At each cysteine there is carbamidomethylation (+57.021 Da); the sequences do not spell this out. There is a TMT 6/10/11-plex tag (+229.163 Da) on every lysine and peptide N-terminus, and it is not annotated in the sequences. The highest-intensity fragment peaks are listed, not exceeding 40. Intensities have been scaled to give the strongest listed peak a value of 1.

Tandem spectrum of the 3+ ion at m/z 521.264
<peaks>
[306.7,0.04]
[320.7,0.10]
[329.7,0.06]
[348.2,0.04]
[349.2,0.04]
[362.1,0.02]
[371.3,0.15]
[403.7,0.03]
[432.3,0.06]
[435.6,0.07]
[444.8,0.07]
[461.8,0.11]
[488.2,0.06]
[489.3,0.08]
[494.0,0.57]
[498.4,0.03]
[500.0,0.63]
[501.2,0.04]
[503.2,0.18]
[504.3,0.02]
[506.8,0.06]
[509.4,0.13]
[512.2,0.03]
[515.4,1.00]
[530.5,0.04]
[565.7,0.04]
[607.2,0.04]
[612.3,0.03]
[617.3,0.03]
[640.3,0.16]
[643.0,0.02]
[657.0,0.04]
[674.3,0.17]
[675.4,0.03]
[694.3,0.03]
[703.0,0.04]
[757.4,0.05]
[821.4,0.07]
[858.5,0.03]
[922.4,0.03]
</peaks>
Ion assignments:
m/z 617.3: y6
m/z 674.3: y7
m/z 821.4: y8
m/z 922.4: y9
m/z 461.8: y9^2
m/z 640.3: b4
m/z 320.7: b4^2
m/z 371.3: b5^2
m/z 444.8: b6^2
m/z 612.3: a4
m/z 503.2: y5 or b3
m/z 515.4: precursor-H2O^3
m/z 675.4: y7 M+1
Hits:
1. MAAHTM(+15.99)GNATVGR [99%]
Share of listed intensity explained: 48%
Cleavages seen: 4 of 12
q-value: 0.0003
Protein: Lamina-associated polypeptide 2, isoform alpha (TMPO, P42166)
Protein positions: 638-650
Neutral mass: 1560.770 Da
Stretches of unproven order: M1-H4, N8-R13

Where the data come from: The biological source of the sample is Homo sapiens. Experimental condition: fraction: 18. enzyme=trypsin. Mass spectrometer Orbitrap Fusion Lumos, fragmentation CID. Fragment m/z values are accurate only to about 0.5.